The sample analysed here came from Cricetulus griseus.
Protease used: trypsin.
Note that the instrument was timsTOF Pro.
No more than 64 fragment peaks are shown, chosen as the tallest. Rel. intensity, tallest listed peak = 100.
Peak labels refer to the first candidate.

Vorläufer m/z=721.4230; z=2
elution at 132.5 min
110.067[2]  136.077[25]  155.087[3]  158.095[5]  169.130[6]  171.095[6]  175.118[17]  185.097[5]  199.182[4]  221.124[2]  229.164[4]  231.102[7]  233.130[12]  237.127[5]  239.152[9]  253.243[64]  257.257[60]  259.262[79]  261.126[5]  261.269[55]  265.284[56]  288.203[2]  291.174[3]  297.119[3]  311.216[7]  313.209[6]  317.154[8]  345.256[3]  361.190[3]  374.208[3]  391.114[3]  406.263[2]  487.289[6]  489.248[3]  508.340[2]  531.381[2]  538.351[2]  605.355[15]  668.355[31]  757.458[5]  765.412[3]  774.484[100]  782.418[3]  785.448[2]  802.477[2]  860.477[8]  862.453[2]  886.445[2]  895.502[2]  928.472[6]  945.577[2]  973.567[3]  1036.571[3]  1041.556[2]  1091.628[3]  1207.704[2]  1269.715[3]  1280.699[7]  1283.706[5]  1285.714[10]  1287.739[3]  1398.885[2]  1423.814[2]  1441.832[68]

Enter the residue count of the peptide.
Residues: 9.

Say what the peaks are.
m/z 175.118: y1
m/z 288.203: y2
m/z 774.484: y6
m/z 1036.571: y8
m/z 406.263: b1
m/z 668.355: b3
m/z 765.412: b4
m/z 928.472: b5
m/z 1041.556: b6
m/z 158.095: y1-NH3
m/z 757.458: y6-NH3
m/z 1441.832: precursor
m/z 374.208: int PYI
m/z 487.289: int PYII
m/z 136.077: immonium Y

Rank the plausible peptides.
(tmtpro)-TFDPYIIIR - secure, 99%

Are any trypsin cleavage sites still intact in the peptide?
None were missed.

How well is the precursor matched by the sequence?
+0.9 ppm, based on a calculated m/z of 721.4223.

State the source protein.
KRR1 small subunit processome component homolog (I79_008989, G3HEK2), residues 107 to 115 (not unique: other genes encoding it, 1).